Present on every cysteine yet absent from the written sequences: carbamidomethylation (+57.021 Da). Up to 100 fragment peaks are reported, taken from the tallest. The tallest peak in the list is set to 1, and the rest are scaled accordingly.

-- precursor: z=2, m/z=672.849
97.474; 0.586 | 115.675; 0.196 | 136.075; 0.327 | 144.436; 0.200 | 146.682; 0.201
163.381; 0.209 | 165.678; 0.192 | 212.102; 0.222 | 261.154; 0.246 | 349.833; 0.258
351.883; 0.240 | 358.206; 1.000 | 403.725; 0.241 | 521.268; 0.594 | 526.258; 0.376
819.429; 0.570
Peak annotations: 261.154 -> y2 +NK | 358.206 -> y3 +P | 521.268 -> y4 +Y | 819.429 -> y7 +VAQ | 526.258 -> b6 | 212.102 -> internal PN | 136.075 -> imm. Y
Potential peptides:
* TPGGNVVAQYPNK: 90%
Elemental formula: C59H93N17O19; Theoretical neutral mass: 1343.6834 Da; Matched intensity: 59%; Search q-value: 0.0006; Protein: Chromosome undetermined scaffold_38, whole genome shotgun sequence (GSPATT00013583001, A0D519); Residues: 25-37; Neutral mass: 1343.683 Da; Stretches of unproven order: T1-V6, V7-Q9, N12-K13

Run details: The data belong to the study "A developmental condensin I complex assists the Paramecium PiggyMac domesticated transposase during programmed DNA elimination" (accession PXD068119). Species of origin: Paramecium tetraurelia. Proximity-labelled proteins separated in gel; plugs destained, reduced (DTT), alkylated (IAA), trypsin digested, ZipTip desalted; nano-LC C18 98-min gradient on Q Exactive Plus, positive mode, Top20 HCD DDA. Enzymatic digestion was performed using trypsin.